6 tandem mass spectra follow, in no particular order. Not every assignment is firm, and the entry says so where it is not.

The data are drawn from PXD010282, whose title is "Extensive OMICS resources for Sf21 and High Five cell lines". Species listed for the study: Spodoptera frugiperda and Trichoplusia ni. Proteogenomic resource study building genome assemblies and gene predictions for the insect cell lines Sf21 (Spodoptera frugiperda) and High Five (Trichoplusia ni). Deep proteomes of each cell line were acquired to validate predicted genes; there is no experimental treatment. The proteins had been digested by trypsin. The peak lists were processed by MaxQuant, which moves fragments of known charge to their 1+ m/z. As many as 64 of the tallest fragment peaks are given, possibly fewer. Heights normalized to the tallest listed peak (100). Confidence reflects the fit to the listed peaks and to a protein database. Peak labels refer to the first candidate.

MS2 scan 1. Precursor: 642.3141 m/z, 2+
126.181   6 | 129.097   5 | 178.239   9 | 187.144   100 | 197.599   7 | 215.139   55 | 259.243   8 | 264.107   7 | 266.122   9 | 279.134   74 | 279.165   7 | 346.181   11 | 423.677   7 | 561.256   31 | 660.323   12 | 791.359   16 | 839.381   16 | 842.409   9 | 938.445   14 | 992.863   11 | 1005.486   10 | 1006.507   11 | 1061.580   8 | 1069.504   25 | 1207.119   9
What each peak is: y2 at 279.134 | y7 at 839.381 | y8 at 938.445 | y9 at 1069.504 | b2 at 215.139 | b3 at 346.181 | b9 at 1005.486 | a2 at 187.144
Likeliest peptide: TLMVGTHHQPY - 75% / other - 25%

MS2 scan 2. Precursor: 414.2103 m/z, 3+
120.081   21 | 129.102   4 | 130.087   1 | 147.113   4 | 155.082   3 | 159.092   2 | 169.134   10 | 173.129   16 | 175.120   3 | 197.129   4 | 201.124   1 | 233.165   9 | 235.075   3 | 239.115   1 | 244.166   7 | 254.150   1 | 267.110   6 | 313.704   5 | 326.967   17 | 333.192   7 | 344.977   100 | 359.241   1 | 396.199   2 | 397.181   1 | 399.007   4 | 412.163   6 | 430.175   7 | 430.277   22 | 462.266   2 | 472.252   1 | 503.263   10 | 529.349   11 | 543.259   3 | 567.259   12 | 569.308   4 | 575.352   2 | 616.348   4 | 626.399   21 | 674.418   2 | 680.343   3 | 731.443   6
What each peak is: y1 at 147.113 | y2 at 244.166 | y4 at 472.252 | y5 at 569.308 | b2 at 267.110 | b3 at 430.175 | b4 at 543.259 | y1-H2O at 129.102 | y1-NH3 at 130.087 | y6-NH3 at 680.343 | b3-H2O at 412.163 | a2 at 239.115
Likeliest peptide: HEYLQPPMPK via the M+1 peak - 85% / other - 15%
Chemical formula: C57H86N14O15S
Share of listed intensity explained: 13%
Residues the ladder does not order: H1-E2, P7-M8

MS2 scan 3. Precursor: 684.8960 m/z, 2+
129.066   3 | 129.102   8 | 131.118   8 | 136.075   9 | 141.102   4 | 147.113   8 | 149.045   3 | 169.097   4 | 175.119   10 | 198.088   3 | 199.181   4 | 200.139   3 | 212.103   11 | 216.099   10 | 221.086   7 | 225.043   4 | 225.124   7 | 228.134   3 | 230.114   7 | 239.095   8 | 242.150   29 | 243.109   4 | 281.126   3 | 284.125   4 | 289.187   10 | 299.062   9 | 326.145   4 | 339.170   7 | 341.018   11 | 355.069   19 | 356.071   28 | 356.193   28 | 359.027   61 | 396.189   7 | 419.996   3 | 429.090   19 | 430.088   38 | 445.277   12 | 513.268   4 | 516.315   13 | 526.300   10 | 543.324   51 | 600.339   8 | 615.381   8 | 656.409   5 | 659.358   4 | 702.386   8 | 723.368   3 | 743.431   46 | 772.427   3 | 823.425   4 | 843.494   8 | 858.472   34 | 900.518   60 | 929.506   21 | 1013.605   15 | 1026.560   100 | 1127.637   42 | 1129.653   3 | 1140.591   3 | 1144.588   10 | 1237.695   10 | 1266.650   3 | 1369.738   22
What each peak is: y1 at 147.113 | y3 at 289.187 | y5 at 445.277 | y6 at 516.315 | y7 at 615.381 | y9 at 843.494 | y10 at 900.518 | y11 at 1013.605 | y12 at 1127.637 | b2 at 242.150 | b3 at 356.193 | b5 at 526.300 | y1-H2O at 129.102 | y2-H2O at 200.139 | y13-H2O at 1237.695 | b2-NH3 at 225.124 | b3-NH3 at 339.170 | int. VAG at 228.134
Likeliest peptide: IQNLGVEVAGVAAK - 99%
Chemical formula: C60H105N17O19
Share of listed intensity explained: 31%
Organism: Trichoplusia ni
Residues the ladder does not order: I1-Q2, V6-E7, G10-V11

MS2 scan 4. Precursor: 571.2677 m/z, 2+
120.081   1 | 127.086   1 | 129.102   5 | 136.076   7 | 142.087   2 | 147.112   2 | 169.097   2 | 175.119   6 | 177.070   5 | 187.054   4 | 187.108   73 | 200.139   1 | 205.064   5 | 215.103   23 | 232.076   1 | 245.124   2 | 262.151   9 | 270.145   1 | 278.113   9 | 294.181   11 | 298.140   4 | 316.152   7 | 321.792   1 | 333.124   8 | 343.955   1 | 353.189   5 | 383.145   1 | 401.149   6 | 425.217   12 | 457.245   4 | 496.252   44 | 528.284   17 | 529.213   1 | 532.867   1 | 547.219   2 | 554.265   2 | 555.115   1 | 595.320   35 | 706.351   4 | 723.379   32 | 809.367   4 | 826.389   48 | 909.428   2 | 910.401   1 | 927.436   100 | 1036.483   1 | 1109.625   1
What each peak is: y1 at 175.119 | y2 at 262.151 | y3 at 425.217 | y4 at 496.252 | y5 at 595.320 | y6 at 723.379 | y7 at 826.389 | y8 at 927.436 | b2 at 215.103 | b3 at 316.152 | b5 at 547.219 | y2-NH3 at 245.124 | y6-NH3 at 706.351 | y6-H2O++ at 353.189 | y7-NH3 at 809.367 | y8-H2O at 909.428 | y8-NH3 at 910.401 | b3-H2O at 298.140 | b4-H2O at 401.149 | b5-H2O at 529.213 | a2 at 187.108 | int. TC-CO at 177.070 | int. TC-H2O at 187.054 | int. TC at 205.064 | int. CQ at 232.076 | int. TCQ at 333.124 | Y immonium at 136.076
Likeliest peptide: DVTCQVAYSR - 99%
Chemical formula: C47H76N14O17S
Share of listed intensity explained: 87%
Residues the ladder does not order: D1-V2

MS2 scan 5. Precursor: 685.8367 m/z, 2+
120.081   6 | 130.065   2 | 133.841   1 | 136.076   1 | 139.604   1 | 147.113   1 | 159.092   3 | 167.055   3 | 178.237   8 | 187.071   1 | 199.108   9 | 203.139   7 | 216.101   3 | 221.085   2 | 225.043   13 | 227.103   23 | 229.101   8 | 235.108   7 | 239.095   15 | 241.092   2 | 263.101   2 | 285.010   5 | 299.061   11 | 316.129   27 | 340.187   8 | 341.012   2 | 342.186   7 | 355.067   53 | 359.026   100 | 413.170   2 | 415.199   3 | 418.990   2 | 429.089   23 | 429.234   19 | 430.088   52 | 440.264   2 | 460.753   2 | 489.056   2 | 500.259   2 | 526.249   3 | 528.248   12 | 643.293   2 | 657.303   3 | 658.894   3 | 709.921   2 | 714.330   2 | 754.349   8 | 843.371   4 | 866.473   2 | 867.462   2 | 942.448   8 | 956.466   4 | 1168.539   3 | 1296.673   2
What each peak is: y2 at 203.139 | y4 at 429.234 | y9 at 956.466 | b2 at 316.129 | b3 at 415.199 | b5 at 643.293 | b8 at 942.448 | b10 at 1168.539 | W immonium at 159.092
Likeliest peptide: WEVPMLGEPELA - 65% / other - 35%

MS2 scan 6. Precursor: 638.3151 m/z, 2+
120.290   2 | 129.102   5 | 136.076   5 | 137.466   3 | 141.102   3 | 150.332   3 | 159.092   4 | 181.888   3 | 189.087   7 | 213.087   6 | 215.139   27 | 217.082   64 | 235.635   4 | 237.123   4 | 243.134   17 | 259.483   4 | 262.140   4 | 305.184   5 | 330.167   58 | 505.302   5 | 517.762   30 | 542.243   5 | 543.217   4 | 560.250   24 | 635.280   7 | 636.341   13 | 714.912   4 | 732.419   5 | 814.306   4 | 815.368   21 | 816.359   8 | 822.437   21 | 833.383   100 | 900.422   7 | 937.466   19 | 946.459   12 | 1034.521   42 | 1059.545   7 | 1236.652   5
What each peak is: y2 at 262.140 | y5 at 635.280 | y7 at 833.383 | y8 at 946.459 | y9 at 1059.545 | b2 at 217.082 | b3 at 330.167 | y1-H2O at 129.102 | y4-H2O at 560.250 | y7-H2O at 815.368 | y7-NH3 at 816.359 | a2 at 189.087 | int. EL-CO at 215.139 | int. EL at 243.134 | W immonium at 159.092
Likeliest peptide: SELLPTGW[+15.9949]NDK - 70% / other - 30%